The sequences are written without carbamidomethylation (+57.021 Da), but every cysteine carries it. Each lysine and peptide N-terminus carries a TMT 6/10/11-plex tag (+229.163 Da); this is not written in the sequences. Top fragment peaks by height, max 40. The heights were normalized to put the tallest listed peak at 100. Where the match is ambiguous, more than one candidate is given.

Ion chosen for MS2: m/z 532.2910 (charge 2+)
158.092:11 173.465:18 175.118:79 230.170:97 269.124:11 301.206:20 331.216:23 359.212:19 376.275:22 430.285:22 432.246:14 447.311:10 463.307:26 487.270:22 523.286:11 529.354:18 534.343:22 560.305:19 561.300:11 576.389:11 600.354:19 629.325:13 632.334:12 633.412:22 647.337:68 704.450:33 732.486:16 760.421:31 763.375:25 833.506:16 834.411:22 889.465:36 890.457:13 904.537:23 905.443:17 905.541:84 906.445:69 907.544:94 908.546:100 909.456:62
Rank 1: AMAGSIER, almost certain, 99%
PTMs: only the fixed ones | Formula: C41[13C]4H79N12[15N]O14S | Calculated mass: 1062.5695 Da | Precursor error: -1.9 ppm | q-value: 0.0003 | Protein match: threonine--tRNA ligase (CTHT_0048800, G0SB41) | Protein positions: 640-647 | Species: Chaetomium thermophilum | Observed mass: 1062.567 Da
Marked peaks:
158.092  y1-NH3
175.118  y1
230.170  tag ion
301.206  b1
432.246  b2
523.286  precursor-H2O 2+
560.305  b4
561.300  y5
629.325  b5-H2O
632.334  y6
647.337  b5
760.421  b6
763.375  y7
889.465  b7

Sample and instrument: The sample originates from Thermochaetoides thermophila. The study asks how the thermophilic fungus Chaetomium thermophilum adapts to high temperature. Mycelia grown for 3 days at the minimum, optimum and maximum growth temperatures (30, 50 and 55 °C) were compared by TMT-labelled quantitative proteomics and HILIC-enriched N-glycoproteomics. Peptides were generated by digestion with trypsin. These are HCD spectra acquired on Q Exactive Plus.